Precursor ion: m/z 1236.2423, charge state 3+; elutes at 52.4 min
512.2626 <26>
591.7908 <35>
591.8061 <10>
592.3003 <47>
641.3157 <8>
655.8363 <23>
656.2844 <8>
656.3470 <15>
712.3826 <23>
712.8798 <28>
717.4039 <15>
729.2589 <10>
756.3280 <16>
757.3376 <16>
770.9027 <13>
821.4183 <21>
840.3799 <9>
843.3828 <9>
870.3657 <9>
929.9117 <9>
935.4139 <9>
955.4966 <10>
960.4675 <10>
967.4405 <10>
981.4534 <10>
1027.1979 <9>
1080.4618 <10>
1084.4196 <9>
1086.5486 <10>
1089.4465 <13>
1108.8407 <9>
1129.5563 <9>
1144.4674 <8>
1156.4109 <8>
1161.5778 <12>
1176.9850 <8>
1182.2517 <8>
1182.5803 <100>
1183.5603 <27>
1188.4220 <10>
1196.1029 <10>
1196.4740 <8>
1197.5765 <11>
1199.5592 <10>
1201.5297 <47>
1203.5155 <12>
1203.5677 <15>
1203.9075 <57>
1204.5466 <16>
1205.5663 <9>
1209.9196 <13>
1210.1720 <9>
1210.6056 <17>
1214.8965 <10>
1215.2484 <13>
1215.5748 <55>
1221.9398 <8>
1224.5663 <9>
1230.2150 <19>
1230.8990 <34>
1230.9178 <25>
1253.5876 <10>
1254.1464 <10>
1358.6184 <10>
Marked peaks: 512.2626 -> b4 | 591.7908 -> y12++ | 641.3157 -> b5 | 655.8363 -> y13++ | 712.3826 -> y14++ | 712.8798 -> y14++ isotope | 756.3280 -> b6 | 870.3657 -> b7 | 955.4966 -> y19-NH3++ | 1182.5803 -> y12 | 1201.5297 -> b10 | 1203.5677 -> precursor-H3PO4+++ | 1203.9075 -> precursor-H3PO4+++ isotope | 1214.8965 -> precursor-CH4SO+++ | 1230.2150 -> precursor-H2O+++ | 1253.5876 -> y24++
Top hit: HNLFEDNM(ox)ALPSES(ph)VSSLTDLKPPTGSNQASPAR - 15% / HNLFEDNM(ox)ALPS(ph)ESVSSLTDLKPPTGSNQASPAR - 15% / HNLFEDNM(ox)ALPSESVSS(ph)LTDLKPPTGSNQASPAR - 15% / HNLFEDNM(ox)ALPSESVS(ph)SLTDLKPPTGSNQASPAR - 10%
The site of the modification is ambiguous.

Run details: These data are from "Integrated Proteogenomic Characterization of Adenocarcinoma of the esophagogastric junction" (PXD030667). Sample origin: Homo sapiens. Proteolysis: trypsin. MS/MS acquired on autoflex.